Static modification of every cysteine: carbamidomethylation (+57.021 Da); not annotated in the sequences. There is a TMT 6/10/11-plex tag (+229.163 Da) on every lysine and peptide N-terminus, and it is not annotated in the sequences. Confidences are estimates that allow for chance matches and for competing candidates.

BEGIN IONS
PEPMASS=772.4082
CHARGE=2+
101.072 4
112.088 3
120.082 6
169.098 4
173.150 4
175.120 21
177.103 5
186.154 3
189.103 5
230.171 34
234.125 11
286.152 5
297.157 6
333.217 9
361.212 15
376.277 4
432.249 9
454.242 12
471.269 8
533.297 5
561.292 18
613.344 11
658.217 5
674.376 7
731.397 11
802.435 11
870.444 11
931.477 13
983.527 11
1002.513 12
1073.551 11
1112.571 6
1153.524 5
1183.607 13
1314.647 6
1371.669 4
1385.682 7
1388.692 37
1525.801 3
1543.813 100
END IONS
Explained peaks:
101.072 immonium Q
112.088 immonium R-NH3
169.098 internal AP
175.120 y1
230.171 whole tag
286.152 y2-NH3
297.157 internal PAQ
333.217 a1
361.212 b1
432.249 b2
454.242 y4-NH3
471.269 y4
533.297 a3
561.292 b3
613.344 y6
674.376 b4
731.397 b5
802.435 b6
870.444 y9
931.477 b7
983.527 y10
1002.513 b8
1073.551 b9
1112.571 y11
1183.607 y12
1543.813 parent
Plausible peptides: {"MAELGAEAAPAQR": "99%"}
Mods: only the fixed ones
Formula: C62[13C]4H111N18[15N]O21S
Monoisotopic mass: 1542.8027 Da
Precursor error: -0.6 ppm
Share of listed intensity explained: 78%
Bond coverage: 10 of 12
Organism: Cupriavidus necator
Order not fixed by the main ion series: P10-Q12

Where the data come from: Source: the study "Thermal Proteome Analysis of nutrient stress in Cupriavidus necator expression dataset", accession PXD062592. Biological source: Cupriavidus necator H16. Sample details: strain: H16; material: cells. Protein cleavage by trypsin. Mass spectrometer used: Q Exactive. Peaks come from MaxQuant's processed lists, in which most multiply charged fragments are given as 1+.